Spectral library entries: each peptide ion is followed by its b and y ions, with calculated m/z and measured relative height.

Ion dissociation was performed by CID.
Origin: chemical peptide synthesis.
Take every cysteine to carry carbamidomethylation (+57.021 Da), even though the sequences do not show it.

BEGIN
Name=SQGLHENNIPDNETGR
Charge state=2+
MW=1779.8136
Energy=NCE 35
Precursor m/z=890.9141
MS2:
333.188/3 (y3); 462.231/1 (y4); 523.262/6 (b5); 576.274/25 (y5)
652.305/7 (b6); 691.301/3 (y6); 698.316/12 (y12++); 754.858/2 (y13++)
766.348/6 (b7); 775.348/3 (b14++); 783.369/13 (y14++); 788.353/100 (y7)
847.398/2 (y15++); 880.391/6 (b8); 901.437/6 (y8); 993.475/58 (b9)
1015.480/8 (y9); 1090.528/1 (b10); 1129.523/17 (y10); 1205.555/12 (b11)
1258.566/16 (y11); 1319.597/1 (b12); 1395.625/7 (y12); 1448.640/2 (b13)
END

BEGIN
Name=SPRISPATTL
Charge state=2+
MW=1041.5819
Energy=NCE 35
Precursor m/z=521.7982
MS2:
233.150/32 (y2); 334.197/8 (y3); 341.193/5 (b3); 355.203/1 (b7++)
405.727/12 (b8++); 429.756/5 (y8++); 454.277/4 (b4); 456.251/100 (b9++)
502.287/25 (y5); 541.309/24 (b5); 589.319/3 (y6); 702.403/3 (y7)
709.399/17 (b7); 810.447/63 (b8); 911.495/8 (b9)
END

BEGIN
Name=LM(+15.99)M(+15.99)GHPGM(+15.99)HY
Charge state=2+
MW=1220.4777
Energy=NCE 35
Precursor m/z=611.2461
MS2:
261.127/4 (b2); 301.625/2 (b5++); 319.140/6 (y2); 408.162/2 (b3)
481.186/6 (y8++); 520.709/23 (b9++); 523.197/6 (y4); 554.704/6 (y9++)
602.242/100 (b5); 620.250/27 (y5); 814.330/6 (y7); 903.352/2 (b8)
961.365/8 (y8)
END

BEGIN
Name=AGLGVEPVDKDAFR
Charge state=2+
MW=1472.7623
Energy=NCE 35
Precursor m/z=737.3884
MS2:
299.171/3 (b4); 393.224/18 (y3); 398.240/5 (b5); 425.725/5 (y7++)
474.251/8 (y8++); 508.251/7 (y4); 527.282/10 (b6); 538.772/3 (y9++)
576.798/2 (b12++); 588.306/7 (y10++); 616.817/26 (y11++); 624.335/5 (b7)
636.346/26 (y5); 650.333/2 (b13++); 673.359/20 (y12++); 701.870/10 (y13++)
723.404/7 (b8); 751.373/8 (y6); 838.430/8 (b9); 850.442/3 (y7)
947.495/100 (y8); 966.525/2 (b10); 1076.537/36 (y9); 1081.552/20 (b11)
1175.605/3 (y10); 1232.627/7 (y11); 1299.658/5 (b13)
END

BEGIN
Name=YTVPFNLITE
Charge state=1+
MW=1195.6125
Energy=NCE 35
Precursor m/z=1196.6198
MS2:
589.319/2 (y5); 608.308/1 (b5); 722.351/5 (b6); 736.388/1 (y6)
833.440/100 (y7); 835.435/13 (b7); 932.509/22 (y8); 948.519/14 (b8)
1033.556/5 (y9); 1049.567/5 (b9)
END

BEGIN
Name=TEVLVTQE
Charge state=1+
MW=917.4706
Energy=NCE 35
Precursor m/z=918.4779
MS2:
276.119/2 (y2); 330.166/18 (b3); 377.167/21 (y3); 443.250/36 (b4)
476.235/20 (y4); 542.318/100 (b5); 589.319/24 (y5); 643.366/50 (b6)
688.388/21 (y6); 771.425/67 (b7)
END

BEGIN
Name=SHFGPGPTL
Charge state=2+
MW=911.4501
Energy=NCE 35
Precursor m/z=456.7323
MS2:
132.102/5 (y1); 215.098/4 (b4++); 225.098/17 (b2); 233.150/5 (y2)
330.202/18 (y3); 340.661/11 (b7++); 372.167/17 (b3); 387.224/4 (y4)
391.185/100 (b8++); 413.216/2 (y8++); 429.188/15 (b4); 484.277/14 (y5)
526.241/4 (b5); 541.298/17 (y6); 583.262/27 (b6); 680.315/6 (b7)
688.366/13 (y7); 781.363/50 (b8)
END

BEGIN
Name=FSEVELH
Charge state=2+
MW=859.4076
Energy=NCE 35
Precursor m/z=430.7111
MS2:
156.077/17 (y1); 235.108/44 (b2); 249.140/1 (y4++); 269.161/13 (y2)
313.661/2 (y5++); 357.177/4 (y6++); 364.150/11 (b3); 398.203/31 (y3)
463.219/9 (b4); 497.272/40 (y4); 592.261/4 (b5); 626.314/100 (y5)
705.345/5 (b6); 713.346/32 (y6)
END

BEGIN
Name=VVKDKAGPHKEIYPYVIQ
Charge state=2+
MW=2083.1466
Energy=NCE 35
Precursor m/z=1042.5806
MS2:
442.266/3 (b4); 570.361/2 (b5); 619.345/14 (y5); 641.398/3 (b6)
698.420/3 (b7); 733.412/4 (b13++); 782.408/11 (y6); 821.951/3 (y14++)
863.470/9 (b15++); 879.465/2 (y15++); 895.492/2 (y7); 913.004/100 (b16++)
932.531/5 (b9); 943.512/4 (y16++); 969.546/69 (b17++); 1024.535/6 (y8)
1060.626/6 (b10); 1152.630/3 (y9); 1189.669/3 (b11); 1302.753/17 (b12)
1386.742/3 (y11); 1443.763/4 (y12); 1465.816/38 (b13); 1514.800/3 (y13)
1642.895/2 (y14); 1825.001/2 (b16)
END

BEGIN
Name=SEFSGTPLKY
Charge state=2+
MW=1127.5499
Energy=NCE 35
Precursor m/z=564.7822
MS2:
182.081/33 (y1); 217.082/17 (b2); 310.176/15 (y2); 311.184/5 (y5++)
339.695/13 (y6++); 364.150/8 (b3); 383.211/26 (y7++); 423.260/5 (y3)
451.182/68 (b4); 456.745/12 (y8++); 474.245/100 (b9++); 508.204/8 (b5)
520.313/42 (y4); 521.266/14 (y9++); 609.251/19 (b6); 621.361/5 (y5)
678.382/14 (y6); 706.304/4 (b7); 765.414/17 (y7); 819.388/19 (b8)
912.483/36 (y8); 947.483/63 (b9)
END